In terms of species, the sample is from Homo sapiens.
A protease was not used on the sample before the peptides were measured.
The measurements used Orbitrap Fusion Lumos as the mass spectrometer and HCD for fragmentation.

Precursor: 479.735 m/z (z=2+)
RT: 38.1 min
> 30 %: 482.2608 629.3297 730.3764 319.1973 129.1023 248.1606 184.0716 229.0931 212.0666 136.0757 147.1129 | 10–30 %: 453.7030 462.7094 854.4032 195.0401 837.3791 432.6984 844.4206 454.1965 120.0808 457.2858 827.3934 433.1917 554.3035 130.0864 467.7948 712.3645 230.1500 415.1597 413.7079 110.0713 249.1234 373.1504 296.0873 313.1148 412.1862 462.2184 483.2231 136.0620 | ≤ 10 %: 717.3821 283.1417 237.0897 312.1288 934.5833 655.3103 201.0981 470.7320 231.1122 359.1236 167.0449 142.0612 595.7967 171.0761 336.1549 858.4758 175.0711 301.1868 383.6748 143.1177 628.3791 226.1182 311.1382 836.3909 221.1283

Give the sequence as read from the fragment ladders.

From precursor m/z 479.735 and charge 2+, the neutral mass comes to 957.455 Da.

In the y series, reading runs from the C-terminus and begins at water plus a proton (19.018):
y1 147.1129: +128.0951 = K
y2 248.1606: +101.0477 = T
y3 319.1973: +71.0367 = A
y4 482.2608: +163.0635 = Y
y5 629.3297: +147.0689 = F
y6 730.3764: +101.0467 = T
y7 844.4206: +114.0442 = N
From the last y ion to the intact peptide (MH+): 114.04 = N

The peptide NNTFYATK is the match, with a theoretical mass of 957.456 Da.

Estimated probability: 0.99
Interpreted peaks: 147.1129 [y1 +K], 248.1606 [y2 +T], 319.1973 [y3 +A], 482.2608 [y4 +Y], 629.3297 [y5 +F], 730.3764 [y6 +T], 844.4206 [y7 +N], 229.0931 [b2 +NN], 129.1023 [y1-H2O], 130.0864 [y1-NH3], 230.1500 [y2-H2O], 301.1868 [y3-H2O], 712.3645 [y6-H2O], 827.3934 [y7-NH3], 413.7079 [y7-H2O++], 212.0666 [b2-NH3], 312.1288 [b3-H2O], 313.1148 [b3-NH3], 201.0981 [a2], 470.7320 [parent-H2O++], 221.1283 [int TF-CO], 231.1122 [int TF-H2O], 249.1234 [int TF], 283.1417 [int FY-CO], 311.1382 [int FY], 336.1549 [int YAT], 412.1862 [int TFY], 483.2231 [int TFYA], 120.0808 [F immonium], 136.0757 [Y immonium]